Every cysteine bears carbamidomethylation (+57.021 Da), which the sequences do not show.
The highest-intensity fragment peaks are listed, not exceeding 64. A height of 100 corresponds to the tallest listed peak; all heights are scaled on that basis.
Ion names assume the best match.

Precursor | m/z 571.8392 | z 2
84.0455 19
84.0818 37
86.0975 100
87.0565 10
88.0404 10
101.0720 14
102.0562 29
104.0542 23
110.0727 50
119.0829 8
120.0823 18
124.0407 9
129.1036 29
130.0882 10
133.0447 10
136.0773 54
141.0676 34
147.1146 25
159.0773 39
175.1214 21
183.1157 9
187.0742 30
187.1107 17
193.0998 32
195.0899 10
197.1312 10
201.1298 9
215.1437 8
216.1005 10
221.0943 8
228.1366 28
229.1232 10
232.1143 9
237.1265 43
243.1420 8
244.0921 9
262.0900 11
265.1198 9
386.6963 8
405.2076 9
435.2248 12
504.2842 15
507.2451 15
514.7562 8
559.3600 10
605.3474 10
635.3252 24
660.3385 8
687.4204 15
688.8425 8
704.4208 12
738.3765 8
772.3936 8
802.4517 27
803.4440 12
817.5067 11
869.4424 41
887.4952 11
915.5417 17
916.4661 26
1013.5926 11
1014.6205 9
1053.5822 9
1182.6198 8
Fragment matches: 86.10 = Imm-L/I, 228.14 = b(3), 802.45 = y(7), 175.12 = y(1), 84.05 = Imm-Q-NH3, 915.54 = y(8), 687.42 = y(6), 101.07 = a(2), 559.36 = y(5), 88.04 = Imm-D, 1014.62 = y(9)
Putative IDs:
#1 GAVIDQGLITR [85%]
Formula: C49H87N15O16 | Explained intensity: 23% | Bonds covered: 6 of 10 | Species: Homo sapiens | Observed mass: 1141.664 Da | Cleavage: one end was not made by the enzyme

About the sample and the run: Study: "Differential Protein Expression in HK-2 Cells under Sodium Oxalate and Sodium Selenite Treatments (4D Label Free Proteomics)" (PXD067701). Derived from Homo sapiens. The sample: strain: HK-2; material: cells; treatment: sodium oxalate. Peptides were generated by digestion with trypsin. The peptide ions were fragmented by HCD; the mass spectrometer was Q Exactive.